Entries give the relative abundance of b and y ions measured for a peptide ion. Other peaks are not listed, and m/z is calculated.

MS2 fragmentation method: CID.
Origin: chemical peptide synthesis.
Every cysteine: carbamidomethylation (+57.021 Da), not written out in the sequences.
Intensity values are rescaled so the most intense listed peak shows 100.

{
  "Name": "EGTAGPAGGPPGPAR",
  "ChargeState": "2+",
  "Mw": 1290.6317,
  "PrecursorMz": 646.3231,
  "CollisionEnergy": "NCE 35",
  "peak_list": [[594.336, 100, "y6"], [876.469, 87, "y10"], [708.379, 80, "y8"], [933.490, 63, "y11"], [467.249, 40, "y11^2+"], [438.738, 36, "y10^2+"], [651.357, 21, "y7"], [502.767, 18, "y12^2+"], [553.291, 18, "y13^2+"], [584.267, 16, "b7"], [497.283, 15, "y5"], [698.310, 14, "b9"], [779.416, 14, "y9"], [581.802, 12, "y14^2+"], [1004.527, 10, "y12"], [400.230, 8, "y4"], [343.209, 7, "y3"], [416.178, 6, "b5"], [1117.527, 6, "b14"], [288.119, 5, "b3"], [795.363, 5, "b10"], [949.437, 5, "b12"], [390.212, 4, "y9^2+"], [513.230, 4, "b6"], [326.182, 3, "y7^2+"], [354.693, 3, "y8^2+"], [359.156, 3, "b4"], [187.071, 2, "b2"], [641.289, 2, "b8"], [892.416, 2, "b11"], [1162.596, 2, "y14"], [246.156, 1, "y2"], [1046.490, 1, "b13"]]
}

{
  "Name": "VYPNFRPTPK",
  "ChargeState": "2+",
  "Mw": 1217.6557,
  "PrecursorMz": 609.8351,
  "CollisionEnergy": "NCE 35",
  "peak_list": [[478.769, 100, "y8^2+"], [956.531, 22, "y8"], [560.301, 11, "y9^2+"], [263.139, 3, "b2"], [244.166, 2, "y2"], [745.436, 2, "y6"], [777.404, 2, "b6"], [859.478, 2, "y7"], [975.505, 2, "b8"]]
}

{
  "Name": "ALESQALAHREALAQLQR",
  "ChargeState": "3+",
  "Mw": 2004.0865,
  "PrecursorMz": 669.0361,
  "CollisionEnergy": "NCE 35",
  "peak_list": [[910.990, 100, "y16^2+"], [846.469, 66, "y15^2+"], [738.923, 41, "y13^2+"], [646.863, 38, "y11^2+"], [802.953, 27, "y14^2+"], [703.405, 25, "y12^2+"], [639.333, 19, "b12^2+"], [611.344, 16, "y10^2+"], [603.815, 13, "b11^2+"], [542.815, 12, "y9^2+"], [615.357, 12, "y5"], [695.875, 12, "b13^2+"], [728.441, 9, "y6"], [731.394, 7, "b14^2+"], [539.294, 5, "b10^2+"], [544.320, 5, "y4"], [795.423, 5, "b15^2+"], [799.478, 5, "y7"], [915.995, 5, "b17^2+"], [928.521, 5, "y8"], [600.299, 4, "b6"], [851.965, 4, "b16^2+"], [921.479, 4, "b9"], [529.262, 3, "b5"], [713.383, 3, "b7"], [314.171, 2, "b3"], [416.262, 2, "y3"], [784.420, 2, "b8"], [967.532, 2, "y17^2+"], [303.178, 1, "y2"], [401.203, 1, "b4"]]
}

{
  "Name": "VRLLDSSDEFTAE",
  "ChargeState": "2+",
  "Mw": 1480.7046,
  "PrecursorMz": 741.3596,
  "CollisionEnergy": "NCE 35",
  "peak_list": [[667.833, 100, "b12^2+"], [1162.574, 65, "b10"], [1263.622, 53, "b11"], [632.314, 39, "b11^2+"], [1015.505, 39, "b9"], [597.372, 23, "b5"], [711.283, 22, "y6"], [684.404, 18, "b6"], [886.463, 18, "b8"], [320.145, 17, "y3"], [467.214, 15, "y4"], [482.345, 14, "b4"], [691.825, 14, "y12^2+"], [1334.659, 12, "b12"], [219.098, 11, "y2"], [596.256, 11, "y5"], [771.436, 10, "b7"], [885.347, 10, "y8"], [1000.374, 9, "y9"], [581.791, 7, "b10^2+"], [798.315, 6, "y7"], [1226.542, 6, "y11"], [342.706, 5, "b6^2+"], [256.177, 3, "b2"], [369.261, 2, "b3"]]
}

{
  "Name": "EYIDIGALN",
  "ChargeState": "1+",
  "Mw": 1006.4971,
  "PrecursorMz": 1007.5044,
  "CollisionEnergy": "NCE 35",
  "peak_list": [[875.451, 100, "b8"], [762.367, 46, "b7"], [634.308, 11, "b5"], [487.287, 8, "y5"], [521.224, 8, "b4"], [602.314, 6, "y6"], [691.330, 5, "b6"], [715.398, 5, "y7"], [374.203, 2, "y4"], [406.197, 2, "b3"]]
}

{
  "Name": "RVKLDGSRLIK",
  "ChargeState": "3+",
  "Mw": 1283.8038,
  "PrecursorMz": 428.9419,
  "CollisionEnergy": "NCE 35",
  "peak_list": [[337.221, 100, "y6^2+"], [569.856, 70, "b10^2+"], [612.383, 51, "b5"], [513.314, 35, "b9^2+"], [529.382, 23, "y4"], [306.695, 19, "b5^2+"], [673.436, 16, "y6"], [384.272, 15, "b3"], [147.113, 10, "y1"], [456.772, 10, "b8^2+"], [249.182, 8, "b4^2+"], [497.356, 8, "b4"], [394.735, 6, "y7^2+"], [515.324, 6, "y9^2+"], [788.462, 6, "y7"], [451.277, 5, "y8^2+"], [564.859, 4, "y10^2+"], [616.414, 4, "y5"], [256.177, 3, "b2"], [373.281, 3, "y3"], [260.197, 2, "y2"], [335.206, 2, "b6^2+"], [378.722, 2, "b7^2+"], [187.144, 1, "y3^2+"], [308.711, 1, "y5^2+"], [756.436, 1, "b7"]]
}

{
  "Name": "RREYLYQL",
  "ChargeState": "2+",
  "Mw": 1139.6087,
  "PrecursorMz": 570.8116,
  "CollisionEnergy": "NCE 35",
  "peak_list": [[505.264, 100, "b7^2+"], [313.210, 22, "b2"], [441.235, 20, "b6^2+"], [442.252, 8, "b3"], [423.224, 6, "y3"], [359.703, 5, "b5^2+"], [881.463, 5, "b6"], [699.371, 4, "y5"], [260.160, 3, "y2"], [492.761, 3, "y7^2+"], [605.315, 3, "b4"], [718.399, 3, "b5"], [303.161, 2, "b4^2+"], [984.515, 1, "y7"]]
}

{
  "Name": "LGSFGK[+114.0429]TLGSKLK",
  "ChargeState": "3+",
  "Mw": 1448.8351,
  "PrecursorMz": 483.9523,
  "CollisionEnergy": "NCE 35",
  "peak_list": [[668.883, 100, "y12^2+"], [640.372, 79, "y11^2+"], [532.345, 29, "y5"], [596.856, 19, "y10^2+"], [523.322, 11, "y9^2+"], [645.429, 5, "y6"], [652.372, 5, "b12^2+"], [171.113, 4, "b2"], [475.324, 4, "y4"], [258.145, 3, "b3"], [373.742, 3, "y7^2+"], [459.756, 3, "b8^2+"], [323.218, 2, "y6^2+"], [494.811, 2, "y8^2+"], [704.373, 2, "b6"], [746.477, 2, "y7"], [805.420, 2, "b7"], [266.676, 1, "y5^2+"], [388.292, 1, "y3"], [403.214, 1, "b7^2+"], [405.213, 1, "b4"], [462.235, 1, "b5"], [595.830, 1, "b11^2+"]]
}

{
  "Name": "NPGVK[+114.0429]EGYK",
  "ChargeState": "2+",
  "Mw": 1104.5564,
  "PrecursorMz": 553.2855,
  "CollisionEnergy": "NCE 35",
  "peak_list": [[496.240, 100, "y4"], [447.738, 39, "y7^2+"], [738.378, 22, "y5"], [894.468, 11, "y7"], [739.373, 9, "b6"], [367.198, 7, "y3"], [837.446, 7, "y6"], [368.193, 6, "b4"], [212.103, 4, "b2"], [269.124, 4, "b3"], [959.458, 4, "b8"], [310.176, 3, "y2"], [419.227, 3, "y6^2+"], [610.331, 3, "b5"], [369.693, 2, "y5^2+"], [796.395, 2, "b7"], [991.521, 1, "y8"]]
}

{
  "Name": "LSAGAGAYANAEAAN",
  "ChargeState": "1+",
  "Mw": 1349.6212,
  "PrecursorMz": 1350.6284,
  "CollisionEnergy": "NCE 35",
  "peak_list": [[1218.575, 100, "b14"], [1076.501, 44, "b12"], [1147.538, 41, "b13"], [947.458, 32, "b11"], [1150.512, 18, "y13"], [876.421, 17, "b10"], [1079.475, 16, "y12"], [660.295, 15, "y7"], [823.358, 10, "y8"], [691.341, 8, "b8"], [894.395, 7, "y9"], [951.417, 7, "y10"], [762.378, 6, "b9"], [1022.454, 3, "y11"], [1237.544, 3, "y14"], [589.258, 2, "y6"], [457.241, 1, "b6"]]
}

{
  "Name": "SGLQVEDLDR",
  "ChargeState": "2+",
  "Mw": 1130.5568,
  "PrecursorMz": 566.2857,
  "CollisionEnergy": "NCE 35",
  "peak_list": [[647.299, 100, "y5"], [746.368, 94, "y6"], [485.272, 51, "b5"], [874.427, 38, "y7"], [518.257, 30, "y4"], [386.203, 26, "b4"], [494.259, 26, "y8^2+"], [258.145, 20, "b3"], [437.717, 19, "y7^2+"], [290.146, 11, "y2"], [614.314, 11, "b6"], [403.230, 10, "y3"], [842.425, 7, "b8"], [729.341, 6, "b7"], [957.452, 6, "b9"], [175.119, 4, "y1"], [987.511, 2, "y8"], [324.153, 1, "y5^2+"], [522.770, 1, "y9^2+"]]
}